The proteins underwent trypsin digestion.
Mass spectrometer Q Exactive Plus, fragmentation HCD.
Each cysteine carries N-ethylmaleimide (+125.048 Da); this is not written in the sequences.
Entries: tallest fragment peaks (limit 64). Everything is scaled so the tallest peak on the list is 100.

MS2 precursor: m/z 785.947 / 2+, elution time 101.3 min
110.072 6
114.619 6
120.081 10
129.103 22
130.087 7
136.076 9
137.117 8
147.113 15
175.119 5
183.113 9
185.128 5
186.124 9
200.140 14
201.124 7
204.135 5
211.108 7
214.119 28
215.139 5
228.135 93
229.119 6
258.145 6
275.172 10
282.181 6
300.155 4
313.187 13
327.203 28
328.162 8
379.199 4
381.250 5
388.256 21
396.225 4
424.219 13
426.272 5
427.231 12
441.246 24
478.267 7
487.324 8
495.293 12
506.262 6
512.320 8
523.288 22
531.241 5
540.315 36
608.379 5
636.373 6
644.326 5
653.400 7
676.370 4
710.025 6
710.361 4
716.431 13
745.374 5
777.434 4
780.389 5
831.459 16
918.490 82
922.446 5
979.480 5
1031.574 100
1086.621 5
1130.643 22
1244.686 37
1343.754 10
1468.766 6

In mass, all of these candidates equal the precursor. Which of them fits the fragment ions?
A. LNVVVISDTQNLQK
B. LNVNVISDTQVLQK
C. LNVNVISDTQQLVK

The peptide is LNVNVISDTQVLQK (B).

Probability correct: 99%
Fragment assignments: y1-H2O (129.103); y1-NH3 (130.087); y1 (147.113); internal IS-H2O (183.113); internal NV-CO (186.124); a2 (200.140); internal IS (201.124); b2-NH3 (211.108); internal NV (214.119); b2 (228.135); y2-NH3 (258.145); y2 (275.172); internal VNV (313.187); b3 (327.203); internal NVN (328.162); y3 (388.256); b4-NH3 (424.219); internal VNVI (426.272); internal NVNV (427.231); b4 (441.246); y4 (487.324); a5 (512.320); b5-NH3 (523.288); b5 (540.315); b6-NH3 (636.373); b6 (653.400); y6 (716.431); parent-NH3 2+ (777.434); y7 (831.459); y8 (918.490); y9 (1031.574); y10 (1130.643); y11 (1244.686); y12 (1343.754)